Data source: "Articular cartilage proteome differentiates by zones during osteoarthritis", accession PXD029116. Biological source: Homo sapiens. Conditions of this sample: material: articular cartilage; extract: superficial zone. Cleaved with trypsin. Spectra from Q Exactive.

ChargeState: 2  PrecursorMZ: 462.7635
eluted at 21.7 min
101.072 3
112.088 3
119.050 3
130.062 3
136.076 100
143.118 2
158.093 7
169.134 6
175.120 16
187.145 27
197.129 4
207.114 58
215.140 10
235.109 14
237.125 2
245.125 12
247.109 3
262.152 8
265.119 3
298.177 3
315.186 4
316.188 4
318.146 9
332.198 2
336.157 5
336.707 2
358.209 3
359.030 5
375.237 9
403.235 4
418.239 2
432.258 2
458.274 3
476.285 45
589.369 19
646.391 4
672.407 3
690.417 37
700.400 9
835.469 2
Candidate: AYTITISR
Certainty: confident
Lower-ranked matches: none in contention
Mods: none; Calculated monoisotopic mass: 923.5076 Da; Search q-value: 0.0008; Neutral mass: 923.512 Da; Residues the ladder does not order: A1-Y2
Annotated peaks: 112.088 is imm R-NH3 | 136.076 is imm Y | 158.093 is y1-NH3+ | 175.120 is y1+ | 187.145 is internal TI-CO | 197.129 is internal TI-H2O | 207.114 is a2+ | 215.140 is internal TI | 235.109 is b2+ | 237.125 is internal YT-CO | 245.125 is y2-NH3+ | 247.109 is internal YT-H2O | 262.152 is y2+ | 265.119 is internal YT | 298.177 is internal TIT-H2O | 316.188 is internal TIT | 318.146 is b3-H2O+ | 336.157 is b3+ | 336.707 is y6-H2O++ | 358.209 is y3-NH3+ | 375.237 is y3+ | 418.239 is y7-H2O++ | 458.274 is y4-H2O+ | 476.285 is y4+ | 589.369 is y5+ | 672.407 is y6-H2O+ | 690.417 is y6+ | 835.469 is y7-H2O+